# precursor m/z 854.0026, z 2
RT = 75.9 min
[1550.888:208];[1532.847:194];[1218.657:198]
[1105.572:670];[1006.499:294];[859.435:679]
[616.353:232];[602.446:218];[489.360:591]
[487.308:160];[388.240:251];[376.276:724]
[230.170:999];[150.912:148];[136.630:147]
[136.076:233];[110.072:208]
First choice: [+229.1629]-ASVENEFVLLK[+229.1629] [0.99]
Modifications: a TMT 6/10/11-plex tag on the N-terminus and a TMT 6/10/11-plex tag on K11 | Share of listed intensity explained: 82% | Cleavages seen: 8 of 10 | Source protein: Keratin 4 (krt4, F1QK60) | Residues: 210-220 | Observed mass: 1705.991 Da | Order taken from the database: A1-S2, N5-E6
Ion assignments: 230.170 is whole tag; 376.276 is y1; 859.435 is b6; 1105.572 is b8; 489.360 is y2; 1006.499 is b7; 388.240 is b2; 616.353 is b4; 602.446 is y3; 1218.657 is b9; 487.308 is b3

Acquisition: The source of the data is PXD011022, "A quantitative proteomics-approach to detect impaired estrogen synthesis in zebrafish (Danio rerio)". Organism: Danio rerio. The sample: material: testis; time: 21 days exposure. The proteins underwent trypsin digestion. Run on Q Exactive.